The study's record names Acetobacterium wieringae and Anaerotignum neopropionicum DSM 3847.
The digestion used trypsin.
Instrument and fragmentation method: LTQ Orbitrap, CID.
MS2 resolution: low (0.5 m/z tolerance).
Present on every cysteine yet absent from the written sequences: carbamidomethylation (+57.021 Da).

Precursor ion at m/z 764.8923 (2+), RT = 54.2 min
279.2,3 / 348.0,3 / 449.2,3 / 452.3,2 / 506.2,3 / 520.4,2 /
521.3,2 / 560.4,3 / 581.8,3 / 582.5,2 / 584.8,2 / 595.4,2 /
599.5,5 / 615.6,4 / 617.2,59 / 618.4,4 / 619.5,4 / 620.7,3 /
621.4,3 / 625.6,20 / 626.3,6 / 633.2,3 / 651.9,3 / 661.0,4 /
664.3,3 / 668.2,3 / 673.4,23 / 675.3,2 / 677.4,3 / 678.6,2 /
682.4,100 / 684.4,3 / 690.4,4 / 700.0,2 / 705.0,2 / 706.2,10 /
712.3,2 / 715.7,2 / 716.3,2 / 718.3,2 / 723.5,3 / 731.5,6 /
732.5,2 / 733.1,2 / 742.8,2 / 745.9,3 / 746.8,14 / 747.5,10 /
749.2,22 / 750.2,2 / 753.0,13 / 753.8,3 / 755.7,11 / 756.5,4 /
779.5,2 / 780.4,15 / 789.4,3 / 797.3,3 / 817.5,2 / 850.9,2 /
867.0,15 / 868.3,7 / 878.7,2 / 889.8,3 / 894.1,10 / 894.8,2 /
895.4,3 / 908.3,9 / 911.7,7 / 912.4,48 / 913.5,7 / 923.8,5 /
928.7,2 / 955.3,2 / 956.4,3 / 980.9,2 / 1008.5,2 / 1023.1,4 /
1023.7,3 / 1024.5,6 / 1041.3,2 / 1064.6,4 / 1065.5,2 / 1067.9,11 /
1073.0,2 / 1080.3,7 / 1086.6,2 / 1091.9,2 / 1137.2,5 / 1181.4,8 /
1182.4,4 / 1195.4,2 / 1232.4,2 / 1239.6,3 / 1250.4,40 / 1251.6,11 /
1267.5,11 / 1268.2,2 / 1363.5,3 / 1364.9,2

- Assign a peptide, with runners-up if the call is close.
  1. SIFTGDQYPQILF	99%

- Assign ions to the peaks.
  b3 at 348.0; b4 at 449.2; b5 at 506.2; y5 at 617.2; y5 isotope at 618.4; b7 at 749.2; b7 isotope at 750.2; precursor-18^2 at 755.7; y6 at 780.4; b8-18 at 894.1; y7 at 908.3; b8 at 912.4; b8 isotope at 913.5; y10 at 1181.4; y10 isotope at 1182.4; b11-18 at 1232.4; b11 at 1250.4; b12 at 1363.5

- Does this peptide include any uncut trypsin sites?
  No missed sites.

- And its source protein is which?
  Type I-C CRISPR-associated protein Cas8c/Csd1 (cas8c, A0A5D0WXA7, Acetobacterium wieringae), residues 415 to 427.

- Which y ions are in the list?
  y5, y6, y7 and y10.

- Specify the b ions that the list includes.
  b3, b4, b5, b7, b8, b11 and b12.